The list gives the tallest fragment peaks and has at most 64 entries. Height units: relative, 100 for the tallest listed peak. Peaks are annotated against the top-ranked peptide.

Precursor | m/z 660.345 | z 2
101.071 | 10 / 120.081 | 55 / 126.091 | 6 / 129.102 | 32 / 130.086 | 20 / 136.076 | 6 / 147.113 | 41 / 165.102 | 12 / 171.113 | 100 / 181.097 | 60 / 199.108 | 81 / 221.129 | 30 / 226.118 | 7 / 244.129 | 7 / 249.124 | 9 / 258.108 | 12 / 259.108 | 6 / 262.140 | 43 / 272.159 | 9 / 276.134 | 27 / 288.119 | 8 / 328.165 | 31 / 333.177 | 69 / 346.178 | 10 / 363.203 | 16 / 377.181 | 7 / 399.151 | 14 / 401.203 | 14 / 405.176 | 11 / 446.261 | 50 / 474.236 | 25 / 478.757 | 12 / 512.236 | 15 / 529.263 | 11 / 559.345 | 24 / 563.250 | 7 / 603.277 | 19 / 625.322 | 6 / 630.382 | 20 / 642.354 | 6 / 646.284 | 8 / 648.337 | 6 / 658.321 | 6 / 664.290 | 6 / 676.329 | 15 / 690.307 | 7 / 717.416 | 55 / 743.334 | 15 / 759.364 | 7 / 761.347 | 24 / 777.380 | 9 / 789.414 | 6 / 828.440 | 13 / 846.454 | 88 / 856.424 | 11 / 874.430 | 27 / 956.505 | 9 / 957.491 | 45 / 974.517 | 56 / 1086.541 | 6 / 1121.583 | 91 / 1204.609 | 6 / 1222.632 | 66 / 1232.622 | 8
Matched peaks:
101.071 → Q immonium
120.081 → F immonium
129.102 → y1-H2O+
130.086 → y1-NH3+
147.113 → y1+
171.113 → a2+
181.097 → b2-H2O+
199.108 → b2+
221.129 → internal-TF-CO
244.129 → y2-H2O+
249.124 → internal-TF
258.108 → internal-QE
262.140 → y2+
272.159 → internal-SAL
276.134 → internal-FQ
288.119 → internal-ESA
328.165 → b3-H2O+
333.177 → y3+
346.178 → b3+
377.181 → internal-TFQ
401.203 → internal-ESAL
405.176 → internal-FQE
446.261 → y4+
474.236 → b4+
478.757 → y9-H2O++
559.345 → y5+
603.277 → b5+
630.382 → y6+
690.307 → b6+
717.416 → y7+
743.334 → b7-H2O+
761.347 → b7+
828.440 → y8-H2O+
846.454 → y8+
856.424 → b8-H2O+
874.430 → b8+
956.505 → y9-H2O+
957.491 → y9-NH3+
974.517 → y9+
1121.583 → y10+
1222.632 → y11+
Likeliest peptide: PTFQESALIADK
Posterior probability: 0.99
Elemental formula: C59H94N14O20
Explained intensity: 87%
Cleavages seen: 11 of 11
From protein: ATP synthase subunit gamma, mitochondrial (ATP3, P38077)
Protein positions: 171-182
Precursor neutral mass: 1318.675 Da
Cleavage: one end was not made by the enzyme
Residues the ladder does not order: none

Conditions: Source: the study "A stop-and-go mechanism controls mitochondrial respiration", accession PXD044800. Species: Saccharomyces cerevisiae. Conditions of this sample: material: mitochondria. For digestion, trypsin was used. The mass spectrometer was Orbitrap Exploris 480.